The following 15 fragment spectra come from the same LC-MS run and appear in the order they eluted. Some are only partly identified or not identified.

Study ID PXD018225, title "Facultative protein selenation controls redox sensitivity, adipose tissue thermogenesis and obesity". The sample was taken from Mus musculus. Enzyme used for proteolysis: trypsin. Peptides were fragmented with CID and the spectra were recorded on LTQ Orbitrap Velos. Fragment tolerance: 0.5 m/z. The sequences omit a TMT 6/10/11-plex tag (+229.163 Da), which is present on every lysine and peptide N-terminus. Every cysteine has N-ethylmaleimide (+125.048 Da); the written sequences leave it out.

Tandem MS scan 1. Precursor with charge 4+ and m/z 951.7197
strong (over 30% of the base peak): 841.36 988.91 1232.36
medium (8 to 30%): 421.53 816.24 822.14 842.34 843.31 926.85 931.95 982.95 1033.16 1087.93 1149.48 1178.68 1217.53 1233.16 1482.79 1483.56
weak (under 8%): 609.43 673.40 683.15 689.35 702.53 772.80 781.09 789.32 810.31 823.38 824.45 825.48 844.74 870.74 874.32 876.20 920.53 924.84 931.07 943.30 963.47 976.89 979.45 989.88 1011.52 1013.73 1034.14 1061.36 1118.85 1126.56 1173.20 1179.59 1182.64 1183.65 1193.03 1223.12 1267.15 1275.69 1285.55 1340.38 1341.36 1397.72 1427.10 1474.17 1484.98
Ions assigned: {"673.40": "y6", "841.36": "y8", "421.53": "y8^2", "1011.52": "y10", "1126.56": "y11", "874.32": "b6", "1217.53": "b9", "1182.64": "b17^2", "1232.36": "b18^2", "1275.69": "b19^2", "824.45": "y8-NH3"}
Ranked matches:
1. VSEEAESQQWDTSKGDQVSQN[Deamidated]GLPAEQGSPR - 0.85
Modifications: deamidation on N21; Source protein: Spectrin beta chain, non-erythrocytic 1 (Sptbn1, Q62261)

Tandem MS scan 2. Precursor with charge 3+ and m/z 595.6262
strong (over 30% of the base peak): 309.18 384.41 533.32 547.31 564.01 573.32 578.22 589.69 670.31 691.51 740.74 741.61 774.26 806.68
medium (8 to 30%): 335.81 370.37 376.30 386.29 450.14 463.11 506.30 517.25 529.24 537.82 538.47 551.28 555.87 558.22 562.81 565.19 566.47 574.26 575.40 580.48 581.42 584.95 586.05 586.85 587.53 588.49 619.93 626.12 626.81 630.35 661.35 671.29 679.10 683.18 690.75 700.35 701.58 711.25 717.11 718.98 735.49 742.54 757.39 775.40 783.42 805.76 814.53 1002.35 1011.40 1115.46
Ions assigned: {"386.29": "y3", "533.32": "y4", "670.31": "y5", "335.81": "y5^2", "783.42": "y6", "1011.40": "y7", "506.30": "y7^2", "562.81": "y8^2", "619.93": "y9^2", "547.31": "b3", "661.35": "b4", "774.26": "b5", "1002.35": "b6", "1115.46": "b7", "558.22": "b7^2", "626.81": "b8^2", "700.35": "b9^2", "805.76": "b11^2", "529.24": "b3-H2O", "691.51": "b9-H2O^2", "757.39": "b10^2 or b5-NH3", "589.69": "parent-H2O^3", "671.29": "y5+i", "775.40": "b5+i"}
Ranked matches:
1. DSN[Deamidated]NLCLHFNPR - 0.90
Modifications: deamidation on N3; Source protein: Galectin-1 (Lgals1, P16045)

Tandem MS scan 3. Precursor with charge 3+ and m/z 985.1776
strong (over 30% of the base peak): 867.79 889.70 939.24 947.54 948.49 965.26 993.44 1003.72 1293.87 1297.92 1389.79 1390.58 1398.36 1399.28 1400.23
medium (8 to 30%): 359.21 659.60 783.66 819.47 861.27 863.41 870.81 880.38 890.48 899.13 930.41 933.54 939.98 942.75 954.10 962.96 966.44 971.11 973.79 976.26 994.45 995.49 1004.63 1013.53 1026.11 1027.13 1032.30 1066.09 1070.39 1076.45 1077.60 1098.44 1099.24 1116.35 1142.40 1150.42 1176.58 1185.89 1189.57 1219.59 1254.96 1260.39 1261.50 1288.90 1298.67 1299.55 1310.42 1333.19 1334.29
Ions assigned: {"359.21": "y3", "890.48": "y8", "947.54": "y9", "1076.45": "y10", "867.79": "y14^2", "1293.87": "y21^2", "880.38": "b5", "993.44": "b6", "1219.59": "b8", "889.70": "b11^2", "939.24": "b12^2", "1003.72": "b13^2", "1032.30": "b14^2", "1116.35": "b16^2", "1189.57": "b17^2", "1297.92": "b19^2", "1333.19": "b20^2", "1389.79": "b21^2", "930.41": "y9-NH3 or b12-NH3^2", "948.49": "y9+i", "1077.60": "y10+i"}
Ranked matches:
1. HCNNGIPENSKVEGPAFTDAIR picked at isotope +1 - 0.98
Modifications: only the fixed ones; Source protein: Protein Niban 2 (Niban2, Q8R1F1)

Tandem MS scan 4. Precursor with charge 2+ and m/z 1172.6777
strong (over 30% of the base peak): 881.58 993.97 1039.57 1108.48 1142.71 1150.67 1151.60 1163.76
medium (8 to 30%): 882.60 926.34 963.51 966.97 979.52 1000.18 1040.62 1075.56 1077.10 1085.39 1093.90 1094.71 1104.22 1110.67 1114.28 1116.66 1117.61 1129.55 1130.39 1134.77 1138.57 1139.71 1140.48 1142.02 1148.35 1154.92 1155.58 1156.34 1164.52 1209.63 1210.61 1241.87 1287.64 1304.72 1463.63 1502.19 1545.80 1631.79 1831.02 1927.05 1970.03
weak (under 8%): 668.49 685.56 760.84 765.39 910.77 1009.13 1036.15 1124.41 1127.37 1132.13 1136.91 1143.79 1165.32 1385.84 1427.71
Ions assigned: {"685.56": "y6", "881.58": "y8", "1134.77": "y10", "1304.72": "y12", "993.97": "y18^2", "910.77": "b6", "1039.57": "b7", "1138.57": "b8", "1209.63": "b9", "1085.39": "b18^2", "668.49": "y6-NH3", "1116.66": "y10-H2O", "1287.64": "y12-NH3", "765.39": "b5-NH3", "1110.67": "a8", "1040.62": "b7+i", "1210.61": "b9+i"}
Ranked matches:
1. QPLTIQEVAPRPVGPQEVR picked at isotope +1 - 0.80
2. QPLTIQ[Deamidated]EVAPRPVGPQEVR - 0.05
The 1 Da shift has two readings: isotope or deamidation.
Source protein: Quinone oxidoreductase-like protein 2 (Cryzl2, Q3UNZ8)

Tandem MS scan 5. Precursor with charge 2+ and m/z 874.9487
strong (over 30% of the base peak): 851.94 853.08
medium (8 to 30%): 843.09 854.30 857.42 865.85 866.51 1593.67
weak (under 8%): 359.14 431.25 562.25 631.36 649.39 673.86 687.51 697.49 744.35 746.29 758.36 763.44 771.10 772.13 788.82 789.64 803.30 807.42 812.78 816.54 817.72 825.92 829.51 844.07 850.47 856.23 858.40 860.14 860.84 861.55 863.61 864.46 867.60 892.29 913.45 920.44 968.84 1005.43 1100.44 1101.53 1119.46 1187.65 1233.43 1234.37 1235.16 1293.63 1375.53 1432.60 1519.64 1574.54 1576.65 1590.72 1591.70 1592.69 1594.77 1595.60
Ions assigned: {"744.35": "y6", "857.42": "y7", "1100.44": "y9", "1187.65": "y10", "1375.53": "y12", "1432.60": "y13", "431.25": "b3", "562.25": "b4", "649.39": "b5", "763.44": "b6", "892.29": "b7", "1005.43": "b8", "1119.46": "b9", "1233.43": "b10", "631.36": "b5-H2O", "746.29": "b6-NH3", "865.85": "parent-H2O^2", "858.40": "y7+i", "1234.37": "b10+i"}
Ranked matches:
1. SGGMSNELNNIIS[Formyl]R - 0.85
Modifications: formylation on S13; Source protein: ATP-citrate synthase (Acly, Q91V92)

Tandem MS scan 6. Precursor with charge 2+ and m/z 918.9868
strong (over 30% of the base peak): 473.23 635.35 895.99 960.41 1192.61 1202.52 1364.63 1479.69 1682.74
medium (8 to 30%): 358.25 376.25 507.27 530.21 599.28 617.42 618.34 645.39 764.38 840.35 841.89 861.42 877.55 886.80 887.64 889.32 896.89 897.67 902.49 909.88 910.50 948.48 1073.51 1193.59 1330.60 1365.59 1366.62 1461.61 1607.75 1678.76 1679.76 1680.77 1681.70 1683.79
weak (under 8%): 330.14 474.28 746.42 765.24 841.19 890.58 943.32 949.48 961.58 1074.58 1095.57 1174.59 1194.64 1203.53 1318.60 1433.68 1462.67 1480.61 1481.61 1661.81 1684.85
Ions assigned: {"376.25": "y1", "507.27": "y2", "635.35": "y3", "764.38": "y4", "877.55": "y5", "948.48": "y6", "1095.57": "y7", "1192.61": "y8", "1364.63": "y10", "1479.69": "y11", "473.23": "b2", "530.21": "b3", "889.32": "b6", "960.41": "b7", "1073.51": "b8", "1202.52": "b9", "1330.60": "b10", "1461.61": "b11", "617.42": "y3-H2O", "746.42": "y4-H2O", "943.32": "b7-NH3", "330.14": "a1", "861.42": "a6", "1433.68": "a11", "358.25": "b1 or y1-H2O", "645.39": "b4 or y9-H2O^2", "909.88": "parent-H2O^2", "474.28": "b2+i", "765.24": "y4+i", "949.48": "y6+i", "961.58": "b7+i", "1074.58": "b8+i", "1193.59": "y8+i", "1203.53": "b9+i", "1365.59": "y10+i", "1480.61": "y11+i"}
Ranked matches:
1. QDGS[Formyl]PFAIEQMK - 0.90
Modifications: formylation on S4; Source protein: 3-hydroxyisobutyryl-CoA hydrolase, mitochondrial (Hibch, Q8QZS1)

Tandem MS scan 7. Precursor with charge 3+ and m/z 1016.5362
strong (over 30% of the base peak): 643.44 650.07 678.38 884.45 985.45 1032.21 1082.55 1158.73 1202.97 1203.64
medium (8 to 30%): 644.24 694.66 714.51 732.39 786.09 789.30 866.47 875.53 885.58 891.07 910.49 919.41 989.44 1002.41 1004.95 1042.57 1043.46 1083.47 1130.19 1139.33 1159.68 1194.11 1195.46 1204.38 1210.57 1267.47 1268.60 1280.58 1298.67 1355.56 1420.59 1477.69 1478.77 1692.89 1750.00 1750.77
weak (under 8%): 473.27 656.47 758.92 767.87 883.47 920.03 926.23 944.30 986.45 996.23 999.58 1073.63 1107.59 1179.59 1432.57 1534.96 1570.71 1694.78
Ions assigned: {"473.27": "y2", "643.44": "y4", "714.51": "y5", "884.45": "y7", "1298.67": "y11", "650.07": "y11^2", "1355.56": "y12", "678.38": "y12^2", "1570.71": "y15", "786.09": "y15^2", "891.07": "y17^2", "919.41": "y18^2", "1032.21": "y21^2", "1158.73": "y24^2", "732.39": "b6", "789.30": "b7", "985.45": "b9", "1042.57": "b10", "1210.57": "b12", "1477.69": "b15", "1534.96": "b16", "767.87": "b16^2", "1692.89": "b18", "1750.00": "b19", "875.53": "b19^2", "1082.55": "b23^2", "1139.33": "b24^2", "1202.97": "b26^2", "910.49": "y18-H2O^2", "758.92": "b16-H2O^2", "1073.63": "b23-H2O^2", "1194.11": "b26-H2O^2", "866.47": "y7-H2O or b19-H2O^2", "1130.19": "y23^2 or b24-H2O^2", "1280.58": "y27^2 or y11-H2O", "644.24": "y4+i", "885.58": "y7+i", "986.45": "b9+i", "1043.46": "b10+i", "1478.77": "b15+i"}
Ranked matches:
1. GSDGSVGPVGPAGPIGSAGPP[Oxidation]GFP[Oxidation]GAP[Oxidation]GPK - 0.70

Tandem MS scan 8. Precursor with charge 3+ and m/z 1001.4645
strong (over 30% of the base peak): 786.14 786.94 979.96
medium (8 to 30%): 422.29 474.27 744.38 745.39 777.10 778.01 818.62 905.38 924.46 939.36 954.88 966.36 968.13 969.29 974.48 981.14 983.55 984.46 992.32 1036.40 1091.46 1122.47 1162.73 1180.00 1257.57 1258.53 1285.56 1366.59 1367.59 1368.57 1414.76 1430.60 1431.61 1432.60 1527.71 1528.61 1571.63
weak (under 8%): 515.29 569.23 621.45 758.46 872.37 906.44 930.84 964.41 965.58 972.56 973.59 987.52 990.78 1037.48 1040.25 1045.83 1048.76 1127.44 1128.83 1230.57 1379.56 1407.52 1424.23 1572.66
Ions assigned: {"758.46": "y5", "905.38": "y6", "1036.40": "y7", "1230.57": "y9", "1571.63": "y12", "786.14": "y12^2", "621.45": "b3", "964.41": "b6", "1127.44": "b7", "1430.60": "b10", "1527.71": "b11", "983.55": "b15^2", "1122.47": "b17^2", "1180.00": "b18^2", "974.48": "b15-H2O^2", "1037.48": "y7+i", "1431.61": "b10+i", "1572.66": "y12+i"}
Ranked matches:
1. VEYPVM[Oxidation]YSTDPEN[Deamidated]GHMFNCIQR picked at isotope +1 - 0.60
2. VEYPVM[Oxidation]YSTDPENGHMFNCIQR picked at isotope +2 - 0.15
The 1 Da shift has two readings: isotope or deamidation.

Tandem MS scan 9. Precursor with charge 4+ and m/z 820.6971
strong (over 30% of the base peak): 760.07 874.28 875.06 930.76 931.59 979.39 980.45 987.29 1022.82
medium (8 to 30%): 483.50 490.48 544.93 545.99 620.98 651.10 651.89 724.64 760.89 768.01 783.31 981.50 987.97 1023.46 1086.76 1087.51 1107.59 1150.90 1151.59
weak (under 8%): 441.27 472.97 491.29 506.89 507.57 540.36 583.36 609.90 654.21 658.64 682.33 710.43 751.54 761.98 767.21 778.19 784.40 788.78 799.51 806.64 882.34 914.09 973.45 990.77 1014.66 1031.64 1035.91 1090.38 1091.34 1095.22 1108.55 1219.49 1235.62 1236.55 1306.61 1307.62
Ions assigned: {"441.27": "y3", "540.36": "y4", "783.31": "y6", "882.34": "y7", "979.39": "y8", "490.48": "y8^2", "1107.59": "y9", "1235.62": "y10", "1306.61": "y11", "710.43": "y12^2", "767.21": "y13^2", "651.10": "b7^2", "724.64": "b8^2", "760.07": "b9^2", "874.28": "b11^2", "930.76": "b12^2", "987.29": "b13^2", "1022.82": "b14^2", "1086.76": "b15^2", "1150.90": "b16^2", "784.40": "y6+i", "980.45": "y8+i", "1108.55": "y9+i", "1236.55": "y10+i"}
Ranked matches:
1. QKEVNENFAIDLIAQQPVNEVEHR picked at isotope +1 - 0.75
2. QKEVNENFAIDLIAQQ[Deamidated]PVNEVEHR - 0.05
Source protein: NADH dehydrogenase [ubiquinone] iron-sulfur protein 6, mitochondrial (Ndufs6, P52503)

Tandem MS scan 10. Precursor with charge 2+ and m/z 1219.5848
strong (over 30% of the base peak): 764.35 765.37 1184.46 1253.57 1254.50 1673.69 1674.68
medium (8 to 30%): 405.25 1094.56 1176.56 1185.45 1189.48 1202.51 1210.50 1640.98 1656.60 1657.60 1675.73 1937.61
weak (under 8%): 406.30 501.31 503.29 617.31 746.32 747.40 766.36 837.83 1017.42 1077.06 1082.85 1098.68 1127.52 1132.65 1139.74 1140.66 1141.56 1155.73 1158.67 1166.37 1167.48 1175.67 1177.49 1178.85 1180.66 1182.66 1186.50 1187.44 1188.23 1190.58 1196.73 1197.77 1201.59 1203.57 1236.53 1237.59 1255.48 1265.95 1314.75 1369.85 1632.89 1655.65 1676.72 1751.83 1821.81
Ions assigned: {"405.25": "y3", "617.31": "y5", "764.35": "y6", "1184.46": "y10", "1937.61": "y16", "501.31": "b2", "1254.50": "b8", "1674.68": "b12", "837.83": "b12^2", "1821.81": "b13", "1017.42": "b15^2", "746.32": "y6-H2O", "1166.37": "y10-H2O", "1236.53": "b8-H2O", "1656.60": "b12-H2O", "1210.50": "parent-H2O^2", "406.30": "y3+i", "765.37": "y6+i", "1185.45": "y10+i", "1255.48": "b8+i", "1657.60": "b12-H2O+i", "1675.73": "b12+i"}
Ranked matches:
1. RDFTFNQ[Deamidated]DSFADFPDMVR - 0.70
2. RDFTFN[Deamidated]QDSFADFPDMVR - 0.15
Source protein: Lysosomal alpha-glucosidase (Gaa, P70699)

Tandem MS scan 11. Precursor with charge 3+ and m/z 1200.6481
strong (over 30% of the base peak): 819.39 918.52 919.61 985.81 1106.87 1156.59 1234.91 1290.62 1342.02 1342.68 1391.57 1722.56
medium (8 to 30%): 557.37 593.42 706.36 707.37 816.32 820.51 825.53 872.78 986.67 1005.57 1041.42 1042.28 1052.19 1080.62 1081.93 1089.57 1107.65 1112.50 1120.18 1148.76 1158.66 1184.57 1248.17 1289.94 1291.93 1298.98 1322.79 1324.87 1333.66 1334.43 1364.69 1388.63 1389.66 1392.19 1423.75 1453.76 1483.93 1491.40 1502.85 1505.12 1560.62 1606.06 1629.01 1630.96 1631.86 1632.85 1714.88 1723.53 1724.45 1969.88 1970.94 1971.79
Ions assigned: {"1080.62": "y5", "1322.79": "y7", "872.78": "y10^2", "1969.88": "y12", "985.81": "y12^2", "1106.87": "y14^2", "1156.59": "y15^2", "1342.02": "y19^2", "1391.57": "y20^2", "593.42": "b3", "706.36": "b4", "819.39": "b5", "918.52": "b6", "1005.57": "b7", "1388.63": "b11", "1502.85": "b12", "1630.96": "b13", "816.32": "b13^2", "820.51": "b5+i", "919.61": "b6+i", "1389.66": "b11+i", "1631.86": "b13+i", "1970.94": "y12+i"}
Ranked matches:
1. YAELLVSQGVVNQPEYEEEISKYD[Dehydrated]K - 0.50
2. YAELLVSQGVVNQPEYEEEIS[Dehydrated]KYDK - 0.25
3. YAELLVSQGVVNQPEYEEE[Dehydrated]ISKYDK - 0.05
Positional isomers that this scan does not fully resolve.
Source protein: 2-oxoglutarate dehydrogenase complex component E1 (Ogdh, Q60597)

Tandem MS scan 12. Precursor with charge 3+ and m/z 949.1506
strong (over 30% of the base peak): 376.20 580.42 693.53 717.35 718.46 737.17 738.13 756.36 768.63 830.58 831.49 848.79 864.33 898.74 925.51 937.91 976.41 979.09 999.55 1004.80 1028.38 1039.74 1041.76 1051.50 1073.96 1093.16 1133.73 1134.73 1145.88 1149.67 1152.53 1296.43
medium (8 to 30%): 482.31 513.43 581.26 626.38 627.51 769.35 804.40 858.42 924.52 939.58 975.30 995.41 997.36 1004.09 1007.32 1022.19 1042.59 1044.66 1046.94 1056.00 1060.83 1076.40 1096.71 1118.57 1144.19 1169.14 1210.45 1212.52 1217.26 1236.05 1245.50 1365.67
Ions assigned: {"376.20": "y1", "580.42": "y3", "717.35": "y4", "830.58": "y5", "848.79": "y20^3", "513.43": "b3", "626.38": "b4", "1096.71": "b8", "737.17": "b11^2", "581.26": "y3+i", "718.46": "y4+i"}
Ranked matches:
1. AIVICGANDNFCAGADIHGFK picked at isotope +1 - 0.85
Modifications: only the fixed ones; Source protein: Peroxisomal bifunctional enzyme (Ehhadh, Q9DBM2)

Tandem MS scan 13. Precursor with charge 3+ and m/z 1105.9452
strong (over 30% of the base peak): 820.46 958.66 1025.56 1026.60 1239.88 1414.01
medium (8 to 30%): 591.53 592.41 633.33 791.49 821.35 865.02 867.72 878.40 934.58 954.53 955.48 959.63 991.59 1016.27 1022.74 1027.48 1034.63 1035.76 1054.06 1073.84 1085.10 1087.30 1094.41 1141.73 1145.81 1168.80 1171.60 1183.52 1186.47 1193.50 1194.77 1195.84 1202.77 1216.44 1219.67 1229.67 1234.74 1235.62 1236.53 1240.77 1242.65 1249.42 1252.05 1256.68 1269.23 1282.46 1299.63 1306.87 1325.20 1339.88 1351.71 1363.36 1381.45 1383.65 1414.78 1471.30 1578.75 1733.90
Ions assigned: {"820.46": "y5", "1034.63": "y7", "1383.65": "y10", "954.53": "b7", "1025.56": "b8", "1141.73": "b19^2", "1299.63": "b22^2", "1363.36": "b23^2", "1414.01": "b24^2", "1239.88": "b21-H2O^2", "821.35": "y5+i", "1026.60": "b8+i", "1035.76": "y7+i"}
Ranked matches:
1. GIQVVDLAPLGYNYTVN[Deamidated]YATLTQTNK - 0.20
2. GIQVVDLAPLGYN[Deamidated]YTVNYATLTQTNK - 0.20
3. GIQVVDLAPLGYNYTVNYATLTQTNK picked at isotope +1 - 0.10
The 1 Da shift has two readings: isotope or deamidation.

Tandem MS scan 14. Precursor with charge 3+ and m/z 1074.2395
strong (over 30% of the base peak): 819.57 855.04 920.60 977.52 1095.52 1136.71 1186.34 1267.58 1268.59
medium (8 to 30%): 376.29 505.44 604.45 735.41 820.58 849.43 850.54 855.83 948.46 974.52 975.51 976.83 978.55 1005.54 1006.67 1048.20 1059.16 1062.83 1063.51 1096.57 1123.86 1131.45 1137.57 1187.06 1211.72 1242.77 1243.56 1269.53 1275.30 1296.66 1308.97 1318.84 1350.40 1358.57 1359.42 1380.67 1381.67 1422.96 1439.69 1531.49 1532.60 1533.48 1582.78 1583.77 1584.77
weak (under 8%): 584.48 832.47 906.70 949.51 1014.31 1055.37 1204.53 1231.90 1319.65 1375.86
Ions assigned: no assignments
Ranked matches: none found

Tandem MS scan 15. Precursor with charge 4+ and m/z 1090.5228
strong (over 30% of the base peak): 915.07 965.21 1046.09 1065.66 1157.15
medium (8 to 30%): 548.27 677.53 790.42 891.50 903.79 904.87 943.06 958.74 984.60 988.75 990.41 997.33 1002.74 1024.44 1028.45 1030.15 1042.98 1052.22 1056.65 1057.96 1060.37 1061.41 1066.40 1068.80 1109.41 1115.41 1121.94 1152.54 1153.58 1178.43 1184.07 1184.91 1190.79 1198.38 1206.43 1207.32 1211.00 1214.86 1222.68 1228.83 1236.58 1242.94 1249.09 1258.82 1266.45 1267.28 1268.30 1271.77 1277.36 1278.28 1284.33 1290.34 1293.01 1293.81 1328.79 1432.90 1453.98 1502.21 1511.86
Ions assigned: {"548.27": "y3", "677.53": "y4", "790.42": "y5", "891.50": "y6", "990.41": "y7", "1065.66": "y17^2", "1121.94": "y18^2", "1207.32": "y20^2", "1242.94": "y21^2", "1293.01": "y22^2", "1502.21": "y26^2", "1115.41": "b7", "1184.07": "b19^2", "1277.36": "b20^2", "1268.30": "b20-H2O^2"}
Ranked matches:
1. QAIDDDCNQTGQMTAGLLDWPQGTFASQVTLEGDK with a sodium ion in place of a proton (+21.982 Da); the site is not settled - 0.40